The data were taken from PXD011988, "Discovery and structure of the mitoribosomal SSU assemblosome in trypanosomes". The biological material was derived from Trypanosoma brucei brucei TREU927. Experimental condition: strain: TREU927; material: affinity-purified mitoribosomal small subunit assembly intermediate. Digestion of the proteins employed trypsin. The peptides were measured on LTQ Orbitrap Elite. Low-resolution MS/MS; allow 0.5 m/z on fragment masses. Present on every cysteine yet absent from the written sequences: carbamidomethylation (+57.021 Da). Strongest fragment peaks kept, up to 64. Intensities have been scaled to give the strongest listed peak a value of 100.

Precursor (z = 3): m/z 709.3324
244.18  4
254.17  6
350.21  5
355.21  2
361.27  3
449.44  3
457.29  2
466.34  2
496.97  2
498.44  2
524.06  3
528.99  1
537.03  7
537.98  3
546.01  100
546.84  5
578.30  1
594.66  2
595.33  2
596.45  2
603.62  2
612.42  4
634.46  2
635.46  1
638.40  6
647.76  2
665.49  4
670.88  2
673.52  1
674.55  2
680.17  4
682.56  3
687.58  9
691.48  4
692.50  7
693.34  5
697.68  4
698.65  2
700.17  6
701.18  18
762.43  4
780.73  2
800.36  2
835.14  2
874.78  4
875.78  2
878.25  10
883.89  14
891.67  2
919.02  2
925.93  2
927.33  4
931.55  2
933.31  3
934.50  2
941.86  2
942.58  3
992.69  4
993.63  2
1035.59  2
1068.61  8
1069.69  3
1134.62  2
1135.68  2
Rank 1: AAMSPGGFSTGAVTEENFQPK
Reliability: 0.90
Elemental formula: C92H140N24O32S
Calculated mass: 2124.9786 Da
Matched intensity: 47%
Cleavages seen: 5 of 20
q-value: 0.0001
Protein match: tRNA pseudouridine synthase A-like protein (Tb10.61.0690, Q387U9)
Neutral mass: 2124.975 Da
Residues whose order the peaks leave open: A1-S4, P5-A12, V13-E15, E16-F18, P20-K21
Peak labels: y2 at 244.18, y6 at 762.43, y9++ at 546.01, y17++ at 883.89, b4 at 361.27, b18++ at 878.25, b8-H2O at 701.18